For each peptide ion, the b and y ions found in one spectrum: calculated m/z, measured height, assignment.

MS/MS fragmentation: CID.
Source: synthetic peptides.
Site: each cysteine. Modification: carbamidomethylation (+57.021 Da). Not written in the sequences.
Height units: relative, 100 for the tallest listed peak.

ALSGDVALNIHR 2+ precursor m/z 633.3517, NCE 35
BEGIN PEAKS
185.1284,3 (b2)
272.1605,3 (b3)
312.1779,25 (y2)
329.1819,1 (b4)
362.2166,1 (y6(2+))
411.7509,2 (y7(2+))
425.2619,17 (y3)
444.2089,12 (b5)
469.2643,4 (y8(2+))
497.7751,21 (y9(2+))
539.3049,46 (y4)
541.2911,100 (y10(2+))
543.2773,17 (b6)
546.2958,2 (b11(2+))
597.8331,10 (y11(2+))
614.3144,17 (b7)
652.3889,46 (y5)
723.4260,77 (y6)
727.3985,8 (b8)
822.4944,34 (y7)
841.4414,6 (b9)
937.5214,12 (y8)
954.5255,11 (b10)
994.5428,11 (y9)
1081.5748,30 (y10)
1091.5844,18 (b11)
1194.6589,1 (y11)
END PEAKS

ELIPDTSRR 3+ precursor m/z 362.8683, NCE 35
BEGIN PEAKS
166.1137,1 (y2(2+))
175.1190,5 (y1)
209.6297,1 (y3(2+))
243.1339,1 (b2)
260.1535,27 (y4(2+))
317.6670,8 (y5(2+))
331.2201,1 (y2)
356.2180,1 (b3)
366.1934,100 (y6(2+))
418.2521,1 (y3)
422.7354,8 (y7(2+))
453.2708,1 (b4)
456.7429,1 (b8(2+))
479.2774,1 (y8(2+))
519.2997,1 (y4)
568.2977,1 (b5)
634.3267,1 (y5)
END PEAKS

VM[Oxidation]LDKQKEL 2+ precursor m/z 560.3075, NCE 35
BEGIN PEAKS
247.1111,20 (b2)
259.1526,1 (y4(2+))
261.1445,4 (y2)
302.1622,1 (b5(2+))
323.2001,1 (y5(2+))
360.1952,5 (b3)
366.1915,1 (b6(2+))
380.7136,1 (y6(2+))
389.2395,7 (y3)
430.2390,14 (b7(2+))
437.2556,5 (y7(2+))
475.2221,13 (b4)
494.7602,100 (b8(2+))
510.7733,19 (y8(2+))
517.2980,4 (y4)
603.3171,3 (b5)
645.3930,16 (y5)
731.3756,9 (b6)
760.4199,11 (y6)
859.4706,25 (b7)
873.5040,35 (y7)
988.5132,1 (b8)
1020.5394,1 (y8)
END PEAKS

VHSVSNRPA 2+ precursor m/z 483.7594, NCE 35
BEGIN PEAKS
187.1077,3 (y2)
229.1295,1 (y4(2+))
237.1346,59 (b2)
272.6455,1 (y5(2+))
312.6586,1 (b6(2+))
324.1666,11 (b3)
343.2088,4 (y3)
390.7092,4 (b7(2+))
423.2350,4 (b4)
434.2252,42 (y8(2+))
439.2356,4 (b8(2+))
457.2518,5 (y4)
544.2838,15 (y5)
624.3100,1 (b6)
643.3522,18 (y6)
730.3842,100 (y7)
780.4111,5 (b7)
END PEAKS

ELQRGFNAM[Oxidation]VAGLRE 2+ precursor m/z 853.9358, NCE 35
BEGIN PEAKS
243.1339,1 (b2)
304.1616,8 (y2)
371.1925,3 (b3)
396.2076,1 (y7(2+))
417.2456,5 (y3)
423.2169,2 (b7(2+))
458.7354,5 (b8(2+))
474.2671,31 (y4)
527.2936,44 (b4)
532.2531,4 (b9(2+))
545.3042,45 (y5)
562.2819,2 (y10(2+))
581.7873,1 (b10(2+))
584.3151,7 (b5)
590.7926,1 (y11(2+))
617.3058,2 (b11(2+))
644.3726,31 (y6)
645.8166,13 (b12(2+))
668.8431,11 (y12(2+))
702.3586,4 (b13(2+))
731.3835,23 (b6)
732.8724,11 (y13(2+))
780.4092,100 (b14(2+))
789.4145,87 (y14(2+))
845.4265,60 (b7)
862.4451,11 (y8)
916.4636,21 (b8)
976.4880,19 (y9)
1063.4989,14 (b9)
1123.5564,8 (y10)
1162.5674,19 (b10)
1180.5779,46 (y11)
1233.6045,19 (b11)
1290.6260,5 (b12)
1336.6791,1 (y12)
1403.7100,10 (b13)
1464.7375,1 (y13)
END PEAKS